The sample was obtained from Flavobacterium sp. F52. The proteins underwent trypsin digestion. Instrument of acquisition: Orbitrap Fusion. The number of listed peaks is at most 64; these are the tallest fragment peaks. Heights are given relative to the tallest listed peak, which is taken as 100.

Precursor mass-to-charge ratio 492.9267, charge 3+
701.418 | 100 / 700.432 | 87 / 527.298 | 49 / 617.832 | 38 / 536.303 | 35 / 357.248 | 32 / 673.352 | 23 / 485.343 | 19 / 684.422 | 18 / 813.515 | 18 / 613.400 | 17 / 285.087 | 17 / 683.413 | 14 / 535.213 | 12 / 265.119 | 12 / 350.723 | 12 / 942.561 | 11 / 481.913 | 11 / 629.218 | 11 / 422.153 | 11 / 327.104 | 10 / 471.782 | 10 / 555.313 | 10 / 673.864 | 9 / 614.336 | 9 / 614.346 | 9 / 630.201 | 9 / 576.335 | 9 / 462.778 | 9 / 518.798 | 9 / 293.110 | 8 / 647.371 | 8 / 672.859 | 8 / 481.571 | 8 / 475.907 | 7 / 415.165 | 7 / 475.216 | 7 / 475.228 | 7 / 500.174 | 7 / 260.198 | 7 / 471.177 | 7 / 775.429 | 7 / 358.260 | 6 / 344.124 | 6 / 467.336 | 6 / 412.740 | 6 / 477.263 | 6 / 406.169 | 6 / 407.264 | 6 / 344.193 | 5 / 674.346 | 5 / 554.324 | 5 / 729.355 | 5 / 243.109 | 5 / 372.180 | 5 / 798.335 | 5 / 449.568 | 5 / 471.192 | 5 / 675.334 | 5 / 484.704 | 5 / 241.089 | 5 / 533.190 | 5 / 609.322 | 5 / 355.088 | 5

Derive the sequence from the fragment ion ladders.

For precursor m/z 492.9267 and charge 3+: neutral mass 1475.758 Da.

Start at 19.018 (water plus a proton) and follow the y series from the C-terminus:
y2 260.198: +241.180 = a gap (could be K + L/I, in either order)
y3 357.248: +97.050 = P
y4 485.343: +128.095 = K
y5 613.400: +128.057 = Q
y6 700.432: +87.032 = S
y7 813.515: +113.083 = L/I
y8 942.561: +129.046 = E
MH+ - last y ion: 534.20 = a stretch of undetermined residues

b ladder, read from the N-terminal end, beginning with a proton (1.007):
b2 243.109: +242.102 = a gap (could be N + Q, in either order)
b3 406.169: +163.060 = Y
b4 535.213: +129.044 = E

Sequence with mass gaps: [242.102]YEELSQKP[241.180]. Leu and Ile weigh the same, so both are written L.

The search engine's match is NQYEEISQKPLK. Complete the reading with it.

242.102 = NQ (calculated 242.102)
241.180 = LK (calculated 241.179)
The peptide's calculated mass is 1475.762 Da.

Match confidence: secure
Peak annotations:
m/z 243.109: b2
m/z 260.198: y2
m/z 265.119: int(YE-CO)
m/z 293.110: int(YE)
m/z 344.193: int(SQK)
m/z 350.723: y6++
m/z 357.248: y3
m/z 406.169: b3
m/z 407.264: y7++
m/z 422.153: int(YEE)
m/z 462.778: y8-H2O++
m/z 471.782: y8++
m/z 485.343: y4
m/z 527.298: y9-H2O++
m/z 535.213: b4
m/z 536.303: y9++
m/z 609.322: y10-NH3++
m/z 613.400: y5
m/z 617.832: y10++
m/z 672.859: y11-H2O++
m/z 673.352: y11-NH3++
m/z 683.413: y6-NH3
m/z 700.432: y6
m/z 813.515: y7
m/z 942.561: y8